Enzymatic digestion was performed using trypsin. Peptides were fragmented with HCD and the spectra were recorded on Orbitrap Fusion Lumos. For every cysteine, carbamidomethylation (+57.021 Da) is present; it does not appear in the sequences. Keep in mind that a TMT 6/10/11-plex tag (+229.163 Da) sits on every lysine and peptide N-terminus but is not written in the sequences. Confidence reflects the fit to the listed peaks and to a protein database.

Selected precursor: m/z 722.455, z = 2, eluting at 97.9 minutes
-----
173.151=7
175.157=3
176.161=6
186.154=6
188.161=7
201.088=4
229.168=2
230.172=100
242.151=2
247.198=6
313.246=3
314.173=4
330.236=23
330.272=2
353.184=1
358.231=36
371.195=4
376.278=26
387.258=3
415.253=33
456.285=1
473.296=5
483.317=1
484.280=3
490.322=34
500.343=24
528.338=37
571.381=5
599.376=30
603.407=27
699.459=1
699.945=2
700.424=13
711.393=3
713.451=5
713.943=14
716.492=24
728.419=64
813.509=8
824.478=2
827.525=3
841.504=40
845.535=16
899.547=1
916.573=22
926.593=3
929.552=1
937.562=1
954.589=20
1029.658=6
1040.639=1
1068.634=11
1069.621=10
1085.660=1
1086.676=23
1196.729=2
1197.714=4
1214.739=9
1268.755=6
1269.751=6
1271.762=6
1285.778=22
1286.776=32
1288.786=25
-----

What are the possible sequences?
QGLAELLNK, 0.99

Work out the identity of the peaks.
230.172 tag ion
728.419 b5
841.504 b6
528.338 b3
358.231 b1
490.322 y2
415.253 b2
599.376 b4
603.407 y3
376.278 y1
500.343 a3
716.492 y4
1086.676 y8
330.236 a1
916.573 y6
954.589 b7
845.535 y5
713.943 p-NH3++
700.424 a5
1068.634 b8
813.509 a6
1029.658 y7
571.381 a4
713.451 p-H2O++
473.296 y2-NH3
314.173 internal-LAE
371.195 internal-GLAE
201.088 internal-AE
926.593 a7
827.525 y5-H2O
387.258 a2
711.393 b5-NH3
242.151 internal-GLA
824.478 b6-NH3
937.562 b7-NH3
699.459 y4-NH3
899.547 y6-NH3
1040.639 a8

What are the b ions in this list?
b1, b2, b3, b4, b5, b6, b7 and b8.

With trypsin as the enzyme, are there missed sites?
None.

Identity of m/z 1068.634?
The peak at m/z 1068.634 is b8: the first 8 residues (QGLAELLN), charge 1+.

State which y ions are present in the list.
y1, y2, y3, y4, y5, y6, y7 and y8.